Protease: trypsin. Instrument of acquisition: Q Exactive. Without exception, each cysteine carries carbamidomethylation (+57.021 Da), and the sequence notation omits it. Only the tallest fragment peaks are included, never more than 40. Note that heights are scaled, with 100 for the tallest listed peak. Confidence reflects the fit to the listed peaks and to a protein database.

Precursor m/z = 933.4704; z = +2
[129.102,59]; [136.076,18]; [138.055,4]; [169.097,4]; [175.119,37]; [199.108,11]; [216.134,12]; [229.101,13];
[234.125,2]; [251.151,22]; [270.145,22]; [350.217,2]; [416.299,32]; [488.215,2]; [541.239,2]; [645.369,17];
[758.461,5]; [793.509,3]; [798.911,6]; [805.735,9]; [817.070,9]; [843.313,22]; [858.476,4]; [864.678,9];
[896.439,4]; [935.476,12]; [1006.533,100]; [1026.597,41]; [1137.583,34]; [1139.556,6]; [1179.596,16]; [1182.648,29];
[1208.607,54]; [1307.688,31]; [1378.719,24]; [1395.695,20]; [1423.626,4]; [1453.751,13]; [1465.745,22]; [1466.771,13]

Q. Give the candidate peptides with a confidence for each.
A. APTMSAVAMPYTGGDIKR, 99%

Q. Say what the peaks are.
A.
136.076,immonium Y
169.097,b(2)+
175.119,y(1)+
199.108,internal PT
229.101,internal MP
270.145,b(3)+
416.299,y(3)+
488.215,b(5)+
541.239,b(6)-H2O+
645.369,y(6)+
1006.533,y(9)+
1137.583,y(10)+
1208.607,y(11)+
1307.688,y(12)+
1378.719,y(13)+
1465.745,y(14)+

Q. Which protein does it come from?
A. Uncharacterized membrane protein At1g16860 (At1g16860, Q9FZ45), residues 27 to 44 (shared; other genes: 1).

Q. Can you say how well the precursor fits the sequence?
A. From the calculated m/z, 933.4660, an error of +4.7 ppm follows.